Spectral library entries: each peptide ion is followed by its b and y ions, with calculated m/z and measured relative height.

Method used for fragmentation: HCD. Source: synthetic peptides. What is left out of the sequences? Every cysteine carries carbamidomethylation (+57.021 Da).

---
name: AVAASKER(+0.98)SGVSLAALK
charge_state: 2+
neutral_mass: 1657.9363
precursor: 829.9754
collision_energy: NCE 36
mz_values: [242.150, 171.113, 845.509, 147.113, 260.197, 331.234, 402.271, 602.387, 313.187, 657.357, 758.477, 400.219, 515.355, 1131.637, 528.314, 572.801, 630.370, 1002.594, 814.442, 529.285, 673.886, 1346.764, 664.862, 701.456, 709.404, 744.923, 958.495, 1144.596, 1259.732, 901.474, 1057.564]
intensity_values: [100, 79, 58, 47, 44, 42, 34, 26, 25, 25, 19, 15, 10, 10, 8, 6, 6, 6, 5, 4, 4, 4, 3, 3, 3, 3, 3, 3, 3, 2, 2]
ion: ["b3", "b2", "y9", "y1", "y2", "y3", "y4", "y6", "b4", "b7", "y8", "b5", "y5", "y11", "b6", "b12++", "y12++", "y10", "b8", "b11++", "y13++", "y13", "b14++", "y7", "y14++", "y15++", "b10", "b12", "y12", "b9", "b11"]

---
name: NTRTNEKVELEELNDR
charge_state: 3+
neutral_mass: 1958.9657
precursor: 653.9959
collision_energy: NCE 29
mz_values: [775.358, 1017.485, 472.251, 888.442, 646.315, 716.332, 536.773, 844.427, 517.273, 175.119, 593.315, 1116.553, 657.836, 422.717, 404.189, 893.434, 587.290, 722.357, 943.496, 622.828, 778.899, 372.199, 1072.538, 290.146, 473.247, 216.098, 444.725]
intensity_values: [100, 99, 98, 83, 70, 67, 63, 51, 37, 34, 33, 33, 24, 23, 21, 20, 15, 15, 13, 11, 10, 9, 9, 8, 8, 3, 3]
ion: ["y6", "y8", "b8++", "y7", "y5", "b6", "b9++", "b7", "y4", "y1", "b10++", "y9", "b11++", "b7++", "y3", "b15++", "b5", "b12++", "b8", "y10++", "b13++", "b3", "b9", "y2", "b4", "b2", "y7++"]

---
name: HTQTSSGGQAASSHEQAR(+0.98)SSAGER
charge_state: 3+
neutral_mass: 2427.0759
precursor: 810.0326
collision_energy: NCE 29
mz_values: [239.114, 606.284, 1095.492, 1031.463, 733.816, 1146.016, 1091.508, 833.364, 797.846, 980.939, 834.406, 962.465, 175.119, 763.369, 519.252, 937.423, 478.215, 614.787, 367.172, 669.295, 893.907, 955.423, 468.220, 642.284]
intensity_values: [100, 50, 41, 34, 29, 28, 22, 21, 20, 20, 18, 17, 16, 16, 10, 9, 8, 8, 7, 7, 7, 7, 6, 6]
ion: ["b2", "y6", "y22++", "y21++", "b15++", "y23++", "y10", "b17++", "b16++", "y20++", "y8", "y9", "y1", "y7", "y5", "y19++", "b10++", "y11++", "b3", "b14++", "y18++", "b10", "b4", "b6"]

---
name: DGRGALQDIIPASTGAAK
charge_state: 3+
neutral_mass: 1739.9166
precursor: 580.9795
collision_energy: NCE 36
mz_values: [813.385, 702.378, 926.469, 351.693, 534.288, 407.196, 570.299, 605.325, 698.358, 346.208, 815.462, 447.256, 457.215, 1039.553, 349.683, 218.150, 147.113, 289.187, 285.653, 329.157]
intensity_values: [100, 80, 29, 24, 16, 15, 14, 13, 12, 7, 7, 6, 6, 6, 5, 4, 3, 3, 2, 2]
ion: ["b8", "y8", "b9", "y8++", "y6", "b8++", "b6", "y7", "b7", "y4", "y9", "y5", "b5", "b10", "b7++", "y2", "y1", "y3", "b6++", "b3"]

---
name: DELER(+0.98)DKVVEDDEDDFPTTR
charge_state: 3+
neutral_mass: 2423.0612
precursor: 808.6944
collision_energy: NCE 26
mz_values: [474.267, 851.389, 245.077, 621.336, 986.479, 736.362, 1085.547, 1210.486, 969.440, 980.432, 1095.459, 1339.528, 358.161, 1033.961, 890.897, 1090.503, 487.203, 902.374, 787.347, 887.411, 1214.590, 237.637, 377.214, 719.802, 722.826, 833.384, 665.312, 1329.617, 175.119, 311.171, 493.743, 543.277, 670.268, 759.316, 276.167, 444.209, 548.233, 844.860, 975.908, 607.799]
intensity_values: [100, 49, 44, 39, 39, 31, 27, 23, 21, 20, 17, 16, 15, 15, 13, 13, 12, 11, 9, 9, 9, 8, 8, 8, 8, 7, 6, 6, 5, 5, 5, 5, 5, 3, 2, 2, 2, 2, 2, 1]
ion: ["y4", "y7", "b2", "y5", "b8", "y6", "b9", "y10", "y16++", "y8", "y9", "y11", "b3", "y17++", "y15++", "y18++", "b4", "b15++", "b13++", "b7", "b10", "y4++", "y3", "y12++", "b12++", "y14++", "b11++", "b11", "y1", "y5++", "b8++", "b9++", "y11++", "b6", "y2", "b7++", "y9++", "b14++", "b16++", "b10++"]

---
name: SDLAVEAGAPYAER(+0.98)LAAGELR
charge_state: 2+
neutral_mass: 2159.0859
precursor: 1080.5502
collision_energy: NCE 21
mz_values: [1346.706, 814.394, 1474.765, 686.336, 743.357, 615.298, 486.256, 1545.802, 474.267, 387.187, 1417.743, 545.304, 887.460, 1674.845, 616.341, 729.425, 837.926, 1015.553, 1086.590, 175.119, 288.203, 886.510, 1274.590, 1544.759, 1615.796, 1145.547, 922.979, 979.521, 1074.510, 1686.833, 417.246]
intensity_values: [100, 80, 27, 21, 16, 14, 13, 13, 12, 11, 11, 10, 10, 9, 8, 6, 6, 5, 5, 4, 4, 4, 4, 4, 4, 3, 2, 2, 2, 2, 1]
ion: ["y12", "b9", "y14", "b7", "b8", "b6", "b5", "y15", "y4", "b4", "y13", "y5", "y17++", "y16", "y6", "y7", "y16++", "y9", "y10", "y1", "y2", "y8", "b13", "b15", "b16", "b12", "y18++", "y19++", "b11", "b17", "y3"]

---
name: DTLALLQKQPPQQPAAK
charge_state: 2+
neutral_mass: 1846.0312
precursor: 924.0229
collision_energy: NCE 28
mz_values: [836.462, 386.240, 1011.583, 401.203, 514.287, 1092.616, 1220.675, 1333.759, 330.166, 627.371, 964.521, 739.410, 755.430, 667.383, 1461.806]
intensity_values: [100, 43, 39, 31, 30, 19, 19, 16, 8, 8, 7, 6, 6, 5, 5]
ion: ["y8", "y4", "b9", "b4", "b5", "y10", "y11", "y12", "b3", "b6", "y9", "y7", "b7", "y12++", "b13"]

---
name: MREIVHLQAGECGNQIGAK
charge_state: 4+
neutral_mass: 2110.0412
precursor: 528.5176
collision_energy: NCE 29
mz_values: [632.827, 568.306, 275.171, 539.795, 504.276, 687.378, 388.255, 630.357, 741.353, 516.314, 147.113, 712.842, 798.375, 575.272, 741.860, 766.403, 862.404, 383.705, 424.208, 440.247, 629.344, 879.487, 847.409, 218.150, 258.661, 315.682, 532.585]
intensity_values: [100, 62, 47, 40, 39, 32, 27, 22, 20, 18, 17, 15, 15, 11, 11, 11, 10, 9, 9, 9, 9, 9, 6, 3, 2, 2, 2]
ion: ["b11++", "b10++", "y3", "b9++", "b8++", "y7", "y4", "y6", "b13++", "y5", "y1", "b12++", "b14++", "b15+++", "y14++", "b6", "b15++", "b6++", "y8++", "b7++", "b5", "b7", "y8", "y2", "y5++", "y6++", "b14+++"]

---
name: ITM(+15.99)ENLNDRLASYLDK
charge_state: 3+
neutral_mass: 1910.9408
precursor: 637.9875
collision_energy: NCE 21
mz_values: [849.412, 899.936, 215.139, 775.894, 711.373, 597.809, 654.351, 491.217, 608.803, 625.319, 147.113, 362.174, 483.274, 540.788, 696.356, 883.425]
intensity_values: [100, 44, 35, 29, 11, 7, 6, 3, 3, 3, 2, 2, 2, 2, 2, 2]
ion: ["y14++", "y15++", "b2", "y13++", "y12++", "y10++", "y11++", "b4", "b10++", "y5", "y1", "b3", "y8++", "y9++", "y6", "b15++"]

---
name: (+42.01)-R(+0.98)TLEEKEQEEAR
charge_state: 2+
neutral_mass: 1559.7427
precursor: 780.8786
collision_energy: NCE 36
mz_values: [1147.523, 1018.480, 889.437, 761.342, 1361.654, 246.156, 200.103, 681.331, 632.300, 1260.607, 301.151, 175.119, 375.199, 504.241, 630.807, 672.320, 445.222, 574.265, 509.744]
intensity_values: [100, 84, 73, 71, 56, 50, 43, 41, 39, 34, 27, 26, 18, 16, 16, 15, 10, 9, 7]
ion: ["y9", "y8", "y7", "y6", "y11", "y2", "b1", "y11++", "y5", "y10", "b2", "y1", "y3", "y4", "y10++", "b5", "y7++", "y9++", "y8++"]

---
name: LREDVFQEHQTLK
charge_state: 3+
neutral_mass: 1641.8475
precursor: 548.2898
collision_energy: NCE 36
mz_values: [514.262, 613.330, 760.399, 147.113, 641.812, 1017.500, 577.783, 626.362, 888.457, 755.405, 692.336, 313.685, 489.303, 361.245, 1154.559, 260.197, 883.463, 257.635, 270.192, 399.235, 380.703, 515.769, 748.878, 1030.532]
intensity_values: [100, 79, 36, 33, 33, 29, 23, 20, 17, 15, 13, 10, 10, 9, 8, 7, 7, 5, 5, 3, 2, 2, 2, 2]
ion: ["b4", "b5", "b6", "y1", "b10++", "b8", "b9++", "y5", "b7", "y6", "b11++", "y5++", "y4", "y3", "b9", "y2", "y7", "b4++", "b2", "b3", "b6++", "y8++", "b12++", "y8"]

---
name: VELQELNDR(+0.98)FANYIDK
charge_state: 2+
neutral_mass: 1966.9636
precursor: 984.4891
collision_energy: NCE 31
mz_values: [229.118, 870.436, 262.140, 723.367, 652.330, 375.224, 342.202, 1256.591, 538.287, 599.304, 470.261, 1142.548, 147.113, 1369.675, 1498.717, 1027.521, 712.388, 941.457]
intensity_values: [100, 56, 48, 36, 35, 33, 30, 29, 28, 28, 17, 16, 15, 15, 15, 10, 9, 4]
ion: ["b2", "y7", "y2", "y6", "y5", "y3", "b3", "y10", "y4", "b5", "b4", "y9", "y1", "y11", "y12", "y8", "b6", "b8"]

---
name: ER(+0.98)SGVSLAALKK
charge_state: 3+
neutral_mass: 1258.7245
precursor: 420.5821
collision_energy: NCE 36
mz_values: [530.366, 275.208, 730.482, 459.329, 388.292, 643.450, 147.113, 365.745, 265.687, 287.135, 443.790, 431.188, 487.306, 230.168, 322.229, 374.167, 415.279, 829.551, 617.289, 886.572]
intensity_values: [100, 61, 61, 58, 31, 23, 21, 12, 9, 9, 6, 5, 5, 4, 4, 4, 4, 3, 2, 2]
ion: ["y5", "y2", "y7", "y4", "y3", "y6", "y1", "y7++", "y5++", "b2", "y9++", "b4", "y10++", "y4++", "y6++", "b3", "y8++", "y8", "b6", "y9"]

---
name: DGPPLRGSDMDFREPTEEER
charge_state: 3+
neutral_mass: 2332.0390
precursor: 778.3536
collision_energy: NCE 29
mz_values: [596.783, 1141.494, 719.817, 304.162, 1015.450, 1026.467, 895.427, 760.347, 175.119, 889.390, 780.400, 1079.971, 950.928, 433.204, 722.836, 787.357, 849.357, 1081.003]
intensity_values: [100, 32, 18, 13, 11, 11, 10, 7, 6, 6, 3, 3, 2, 1, 1, 1, 1, 1]
ion: ["y9++", "b11", "y11++", "y2", "b18++", "b10", "b9", "y6", "y1", "y7", "b8", "b19++", "b17++", "y3", "b13++", "b14++", "y14++", "y18++"]